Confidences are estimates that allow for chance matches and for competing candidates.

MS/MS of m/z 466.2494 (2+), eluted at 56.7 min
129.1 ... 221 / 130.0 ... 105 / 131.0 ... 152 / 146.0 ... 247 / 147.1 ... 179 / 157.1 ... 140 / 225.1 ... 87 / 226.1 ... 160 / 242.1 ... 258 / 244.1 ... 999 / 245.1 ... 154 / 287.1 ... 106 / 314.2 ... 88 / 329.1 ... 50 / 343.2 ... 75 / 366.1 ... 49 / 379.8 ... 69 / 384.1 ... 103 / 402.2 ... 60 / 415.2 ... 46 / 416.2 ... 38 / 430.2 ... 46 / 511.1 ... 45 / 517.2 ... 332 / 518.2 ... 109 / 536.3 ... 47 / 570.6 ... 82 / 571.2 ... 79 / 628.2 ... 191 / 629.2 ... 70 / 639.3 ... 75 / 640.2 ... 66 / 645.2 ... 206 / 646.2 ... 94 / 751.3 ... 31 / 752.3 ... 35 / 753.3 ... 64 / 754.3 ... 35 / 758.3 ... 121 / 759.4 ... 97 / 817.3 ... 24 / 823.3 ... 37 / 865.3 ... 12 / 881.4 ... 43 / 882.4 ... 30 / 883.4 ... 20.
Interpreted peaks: 129.1 -> y1-H2O | 146.0 -> a1 | 226.1 -> y2-H2O | 244.1 -> y2 | 287.1 -> b2 | 314.2 -> y6-H2O++ | 343.2 -> y3 | 379.8 -> y7++ | 415.2 -> b3 | 430.2 -> y4 | 517.2 -> y5 | 518.2 -> y5 M+1 | 571.2 -> b5-H2O | 628.2 -> y6-NH3 | 629.2 -> y6-NH3 M+1 | 645.2 -> y6 | 646.2 -> y6 M+1 | 758.3 -> y7
Best candidate: (+42.01)-MLQSSVPK [99%]
Error: -0.2 ppm | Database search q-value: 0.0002 | From protein: T-complex protein 1 subunit delta (cct4.L, Q6GN66) | Residues: 1-8 | Protein's organism: Xenopus laevis | Stretches of unproven order: P7-K8

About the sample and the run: Sample from Xenopus laevis. Sample conditions: material: egg extract; extract: biotinylated H3.3 N-terminal tail peptide pull-down, streptavidin beads. The proteins had been digested by trypsin. Spectra were recorded on Orbitrap Fusion using HCD fragmentation. The fragment scans are low resolution (about ±0.5 m/z).